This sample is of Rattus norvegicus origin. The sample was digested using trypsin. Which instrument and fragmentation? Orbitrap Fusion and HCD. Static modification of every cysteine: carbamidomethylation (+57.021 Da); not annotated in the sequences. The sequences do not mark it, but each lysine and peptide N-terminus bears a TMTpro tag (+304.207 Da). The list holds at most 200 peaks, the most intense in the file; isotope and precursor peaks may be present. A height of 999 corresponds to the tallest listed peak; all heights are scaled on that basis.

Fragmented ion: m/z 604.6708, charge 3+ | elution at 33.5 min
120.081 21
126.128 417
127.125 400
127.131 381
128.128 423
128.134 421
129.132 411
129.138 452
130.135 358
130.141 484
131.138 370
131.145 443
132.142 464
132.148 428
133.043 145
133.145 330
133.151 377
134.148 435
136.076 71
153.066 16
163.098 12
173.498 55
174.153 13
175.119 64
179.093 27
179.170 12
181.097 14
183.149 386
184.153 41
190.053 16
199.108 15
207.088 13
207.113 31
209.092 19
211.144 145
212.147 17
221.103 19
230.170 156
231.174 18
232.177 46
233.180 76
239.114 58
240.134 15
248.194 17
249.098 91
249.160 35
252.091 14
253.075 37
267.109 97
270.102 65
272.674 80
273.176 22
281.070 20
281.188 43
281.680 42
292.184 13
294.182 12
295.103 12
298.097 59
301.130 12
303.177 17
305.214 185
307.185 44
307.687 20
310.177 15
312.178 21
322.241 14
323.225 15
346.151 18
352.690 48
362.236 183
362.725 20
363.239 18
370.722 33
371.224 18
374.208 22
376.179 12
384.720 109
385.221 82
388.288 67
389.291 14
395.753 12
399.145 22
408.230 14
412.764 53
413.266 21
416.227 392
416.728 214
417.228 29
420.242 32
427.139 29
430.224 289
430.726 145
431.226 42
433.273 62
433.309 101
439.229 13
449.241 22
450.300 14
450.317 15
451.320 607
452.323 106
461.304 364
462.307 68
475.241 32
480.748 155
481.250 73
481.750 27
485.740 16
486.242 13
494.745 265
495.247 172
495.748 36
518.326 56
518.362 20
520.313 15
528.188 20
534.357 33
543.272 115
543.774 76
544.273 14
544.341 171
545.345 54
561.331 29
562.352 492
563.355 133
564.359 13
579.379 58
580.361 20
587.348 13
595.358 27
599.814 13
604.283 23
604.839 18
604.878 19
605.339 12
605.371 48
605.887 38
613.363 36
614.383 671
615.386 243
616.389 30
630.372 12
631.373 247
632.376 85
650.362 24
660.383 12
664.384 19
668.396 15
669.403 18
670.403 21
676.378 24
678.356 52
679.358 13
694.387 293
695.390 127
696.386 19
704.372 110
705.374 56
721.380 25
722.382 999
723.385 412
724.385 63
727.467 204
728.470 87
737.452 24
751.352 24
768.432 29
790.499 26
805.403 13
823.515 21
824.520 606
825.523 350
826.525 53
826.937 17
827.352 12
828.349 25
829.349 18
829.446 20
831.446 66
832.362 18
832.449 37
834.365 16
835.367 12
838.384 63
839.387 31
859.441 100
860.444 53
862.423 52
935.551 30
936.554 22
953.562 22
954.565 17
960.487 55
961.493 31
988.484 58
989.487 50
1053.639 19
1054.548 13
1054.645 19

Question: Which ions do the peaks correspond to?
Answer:
| m/z | ion |
|---|---|
| 451.32 | y1 |
| 614.38 | y2 |
| 727.47 | y3 |
| 824.52 | y4 |
| 412.76 | y4++ |
| 953.56 | y5 |
| 362.24 | b1 |
| 461.30 | b2 |
| 562.35 | b3 |
| 722.38 | b4 |
| 859.44 | b5 |
| 430.22 | b5++ |
| 988.48 | b6 |
| 494.75 | b6++ |
| 543.27 | b7++ |
| 599.81 | b8++ |
| 935.55 | y5-H2O |
| 544.34 | b3-H2O |
| 704.37 | b4-H2O |
| 485.74 | b6-H2O++ |
| 433.31 | a2 |
| 534.36 | a3 |
| 694.39 | a4 |
| 831.45 | a5 |
| 960.49 | a6 |
| 183.15 | int PL-CO |
| 211.14 | int PL |
| 239.11 | int HE-CO |
| 249.10 | int HE-H2O |
| 267.11 | int HE |
| 270.10 | int CH-CO |
| 298.10 | int CH |
| 374.21 | int PLY |
| 399.15 | int TCH |
| 427.14 | int CHE |
| 528.19 | int TCHE |
| 133.04 | C(cam) immonium |
| 136.08 | Y immonium |
| 305.21 | whole tag |
| 126.13 | reporter |
| 127.13 | reporter |
| 127.13 | reporter |
| 128.13 | reporter |
| 128.13 | reporter |
| 129.13 | reporter |
| 129.14 | reporter |
| 130.14 | reporter |
| 130.14 | reporter |
| 131.14 | reporter |
| 131.15 | reporter |
| 132.14 | reporter |
| 132.15 | reporter |
| 133.15 | reporter |
| 133.15 | reporter |
| 134.15 | reporter |
| 184.15 | int PL-CO isotope |
| 212.15 | int PL isotope |
| 363.24 | b1 isotope |
| 413.27 | y4++ isotope |
| 430.73 | b5++ isotope |
| 431.23 | b5++ 2nd isotope |
| 452.32 | y1 isotope |
| 462.31 | b2 isotope |
| 486.24 | b6-H2O++ isotope |
| 495.25 | b6++ isotope |
| 495.75 | b6++ 2nd isotope |
| 543.77 | b7++ isotope |
| 544.27 | b7++ 2nd isotope |
| 545.35 | b3-H2O isotope |
| 563.36 | b3 isotope |
| 564.36 | b3 2nd isotope |
| 615.39 | y2 isotope |
| 616.39 | y2 2nd isotope |
| 695.39 | a4 isotope |
| 705.37 | b4-H2O isotope |
| 723.39 | b4 isotope |
| 724.39 | b4 2nd isotope |
| 728.47 | y3 isotope |
| 825.52 | y4 isotope |
| 826.53 | y4 2nd isotope |
| 832.45 | a5 isotope |
| 860.44 | b5 isotope |
| 936.55 | y5-H2O isotope |
| 954.57 | y5 isotope |
| 961.49 | a6 isotope |
| 989.49 | b6 isotope |

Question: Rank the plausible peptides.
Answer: {"GVTCHEPLYK": "high"}

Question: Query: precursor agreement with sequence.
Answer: A theoretical m/z of 604.6705 puts the error at +0.5 ppm.